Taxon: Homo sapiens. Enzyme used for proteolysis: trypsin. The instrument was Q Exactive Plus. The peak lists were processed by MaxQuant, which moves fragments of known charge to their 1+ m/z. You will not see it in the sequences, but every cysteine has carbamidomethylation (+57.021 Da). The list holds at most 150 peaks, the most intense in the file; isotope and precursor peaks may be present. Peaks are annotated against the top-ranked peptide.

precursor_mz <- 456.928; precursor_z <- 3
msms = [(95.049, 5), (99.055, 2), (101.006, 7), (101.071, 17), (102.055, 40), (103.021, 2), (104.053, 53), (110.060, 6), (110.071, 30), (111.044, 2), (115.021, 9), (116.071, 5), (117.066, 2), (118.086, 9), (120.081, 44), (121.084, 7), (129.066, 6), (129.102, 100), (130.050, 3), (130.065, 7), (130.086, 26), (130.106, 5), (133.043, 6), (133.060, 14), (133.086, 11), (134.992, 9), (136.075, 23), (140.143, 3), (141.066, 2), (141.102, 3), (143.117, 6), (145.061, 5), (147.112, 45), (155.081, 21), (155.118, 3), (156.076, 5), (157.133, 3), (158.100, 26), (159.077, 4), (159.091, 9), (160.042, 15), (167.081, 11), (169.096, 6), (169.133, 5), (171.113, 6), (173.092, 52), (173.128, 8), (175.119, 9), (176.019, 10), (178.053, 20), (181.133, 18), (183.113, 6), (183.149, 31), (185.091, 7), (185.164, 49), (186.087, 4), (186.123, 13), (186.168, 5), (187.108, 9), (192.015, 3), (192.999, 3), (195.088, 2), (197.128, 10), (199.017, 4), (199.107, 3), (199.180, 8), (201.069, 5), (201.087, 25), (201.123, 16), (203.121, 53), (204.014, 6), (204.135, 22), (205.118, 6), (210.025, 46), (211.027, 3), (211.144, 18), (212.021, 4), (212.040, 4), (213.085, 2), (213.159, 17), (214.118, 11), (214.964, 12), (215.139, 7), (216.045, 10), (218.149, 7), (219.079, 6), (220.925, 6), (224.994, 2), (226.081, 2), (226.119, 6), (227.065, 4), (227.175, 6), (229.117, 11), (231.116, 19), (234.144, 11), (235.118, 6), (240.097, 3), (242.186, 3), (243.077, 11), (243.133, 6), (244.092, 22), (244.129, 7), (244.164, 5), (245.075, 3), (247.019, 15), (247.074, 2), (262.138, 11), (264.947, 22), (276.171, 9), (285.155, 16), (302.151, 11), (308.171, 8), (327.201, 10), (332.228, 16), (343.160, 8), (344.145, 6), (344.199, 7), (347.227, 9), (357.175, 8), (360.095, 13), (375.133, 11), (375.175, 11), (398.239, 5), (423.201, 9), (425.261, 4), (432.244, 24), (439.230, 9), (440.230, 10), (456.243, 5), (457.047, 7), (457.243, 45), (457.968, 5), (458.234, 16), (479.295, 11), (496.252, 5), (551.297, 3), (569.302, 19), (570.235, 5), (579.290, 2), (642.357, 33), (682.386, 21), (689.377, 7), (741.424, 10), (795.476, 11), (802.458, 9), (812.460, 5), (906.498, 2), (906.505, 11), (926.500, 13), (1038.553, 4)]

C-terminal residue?
Residue: lysine (K).

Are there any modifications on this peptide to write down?
No, there is none to report.

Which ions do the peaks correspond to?
y1 +K = 147.112, y2 +G = 204.135, y3 +K = 332.228, y4 +F = 479.295, y5 +Y = 642.357, y6 +V = 741.424, y7 +A = 812.460, y8 +N = 926.500, b2 +MV = 231.116, b3 +L = 344.199, y1-H2O = 129.102, y1-NH3 = 130.086, y2-H2O = 186.123, y2-NH3 = 187.108, b4-H2O = 425.261, a2 = 203.121, internal VNA = 285.155, internal LVN = 327.201, internal LVNA = 398.239, internal YFK = 439.230, internal YFKG = 496.252, immonium M = 104.053, immonium F = 120.081, immonium Y = 136.075, immonium F iso1 = 121.084

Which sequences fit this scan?
MVLVNAVYFKGK
Probability correct: 99%

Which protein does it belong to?
Serpin B7 (SERPINB7, O75635), residues 169 to 180; it is shared, with other genes numbering 1.